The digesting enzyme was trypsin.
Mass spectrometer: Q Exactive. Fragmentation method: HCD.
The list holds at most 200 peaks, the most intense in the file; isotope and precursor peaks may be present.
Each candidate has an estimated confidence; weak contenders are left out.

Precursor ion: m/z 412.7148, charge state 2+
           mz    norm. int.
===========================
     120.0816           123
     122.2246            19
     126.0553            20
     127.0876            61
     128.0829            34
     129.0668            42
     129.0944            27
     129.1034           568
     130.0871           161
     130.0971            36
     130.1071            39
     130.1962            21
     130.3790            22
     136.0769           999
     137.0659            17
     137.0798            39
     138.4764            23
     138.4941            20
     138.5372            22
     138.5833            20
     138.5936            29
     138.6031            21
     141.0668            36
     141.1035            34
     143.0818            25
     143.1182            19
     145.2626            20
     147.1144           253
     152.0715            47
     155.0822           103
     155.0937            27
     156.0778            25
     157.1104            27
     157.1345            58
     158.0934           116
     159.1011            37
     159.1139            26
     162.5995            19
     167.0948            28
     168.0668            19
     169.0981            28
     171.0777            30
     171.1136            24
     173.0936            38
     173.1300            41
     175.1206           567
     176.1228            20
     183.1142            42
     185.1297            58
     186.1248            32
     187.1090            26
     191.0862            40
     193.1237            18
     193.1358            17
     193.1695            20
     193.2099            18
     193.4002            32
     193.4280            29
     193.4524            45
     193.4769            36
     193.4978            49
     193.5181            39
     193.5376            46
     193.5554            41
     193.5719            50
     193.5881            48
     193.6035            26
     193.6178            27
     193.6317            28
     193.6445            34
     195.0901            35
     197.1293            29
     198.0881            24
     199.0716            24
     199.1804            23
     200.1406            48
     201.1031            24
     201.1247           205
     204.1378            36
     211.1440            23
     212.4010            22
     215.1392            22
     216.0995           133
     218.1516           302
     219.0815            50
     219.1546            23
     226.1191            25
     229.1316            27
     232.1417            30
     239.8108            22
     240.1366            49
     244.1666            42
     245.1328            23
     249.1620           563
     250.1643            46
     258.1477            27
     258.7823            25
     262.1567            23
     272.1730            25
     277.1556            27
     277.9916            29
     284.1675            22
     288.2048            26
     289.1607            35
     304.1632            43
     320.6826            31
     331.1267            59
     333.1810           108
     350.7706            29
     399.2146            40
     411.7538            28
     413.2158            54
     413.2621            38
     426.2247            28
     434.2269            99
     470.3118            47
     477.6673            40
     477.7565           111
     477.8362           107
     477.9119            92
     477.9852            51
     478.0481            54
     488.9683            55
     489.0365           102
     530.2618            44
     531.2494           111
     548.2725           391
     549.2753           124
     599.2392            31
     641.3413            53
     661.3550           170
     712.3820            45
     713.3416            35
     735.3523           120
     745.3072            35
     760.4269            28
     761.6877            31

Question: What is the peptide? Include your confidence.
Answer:
  YINTDAK (secure)

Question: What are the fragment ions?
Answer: Y immonium (136.0769); y1-18 (129.1034); a2 (249.1620); y5 (548.2725); y2 (218.1516); y1 (147.1144); y2-17 (201.1247); y6 (661.3550); y1-17 (130.0871); internal NT (216.0995); y5 13C (549.2753); y5-17 (531.2494); y3 (333.1810); y4 (434.2269); internal NTD (331.1267); y2-18 (200.1406); a2 13C (250.1643); y5-18 (530.2618); y1-18 13C (130.1071); Y immonium 13C (137.0798); b2 (277.1556); internal NT-18 (198.0881); y2 13C (219.1546)

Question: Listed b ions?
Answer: b2.

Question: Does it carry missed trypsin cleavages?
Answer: There are none.